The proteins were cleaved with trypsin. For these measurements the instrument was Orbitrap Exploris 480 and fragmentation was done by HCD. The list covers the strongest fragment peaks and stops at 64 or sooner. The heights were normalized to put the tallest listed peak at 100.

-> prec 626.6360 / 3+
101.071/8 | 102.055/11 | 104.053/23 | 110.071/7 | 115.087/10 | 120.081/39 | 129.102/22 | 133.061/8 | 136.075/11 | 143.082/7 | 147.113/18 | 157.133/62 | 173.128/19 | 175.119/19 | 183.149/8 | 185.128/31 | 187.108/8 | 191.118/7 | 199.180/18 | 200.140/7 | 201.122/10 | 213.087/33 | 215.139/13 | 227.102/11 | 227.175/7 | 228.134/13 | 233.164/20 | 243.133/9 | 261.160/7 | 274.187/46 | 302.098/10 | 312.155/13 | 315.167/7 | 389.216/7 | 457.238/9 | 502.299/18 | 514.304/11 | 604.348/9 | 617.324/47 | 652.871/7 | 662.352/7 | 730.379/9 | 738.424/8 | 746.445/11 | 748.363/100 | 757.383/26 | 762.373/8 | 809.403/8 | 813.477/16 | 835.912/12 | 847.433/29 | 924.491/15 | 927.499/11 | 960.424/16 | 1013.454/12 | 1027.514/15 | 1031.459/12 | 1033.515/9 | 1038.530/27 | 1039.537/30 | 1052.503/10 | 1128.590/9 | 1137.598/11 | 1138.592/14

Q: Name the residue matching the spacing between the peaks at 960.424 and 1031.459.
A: A difference of 71.035 is observed; it matches alanine (A), residue mass 71.037.

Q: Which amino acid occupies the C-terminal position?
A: R = arginine.

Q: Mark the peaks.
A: y1 +R at 175.12, y2 +V at 274.19, y3 +D at 389.22, y4 +L at 502.30, y5 +D at 617.32, y6 +M at 748.36, y7 +V at 847.43, b4 at 457.24, b7 +TTA at 730.38, b9 +DD at 960.42, b10 +A at 1031.46, b3-NH3 at 312.16, b10-H2O at 1013.45, a1 at 101.07, internal-ADD at 302.10, imm(M) at 104.05

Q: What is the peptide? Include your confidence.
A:
1) QSLQTTADDAVMDLDVR, probability 99%

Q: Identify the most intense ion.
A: m/z 748.363 is identified as y6, representing the last 6 residues (MDLDVR), charge 1+.

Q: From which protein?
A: Transmembrane protein (RL2654, Q1MFY1, Rhizobium johnstonii), residues 445 to 461 (shared; other genes: 13).

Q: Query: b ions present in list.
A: b4, b7, b9 and b10.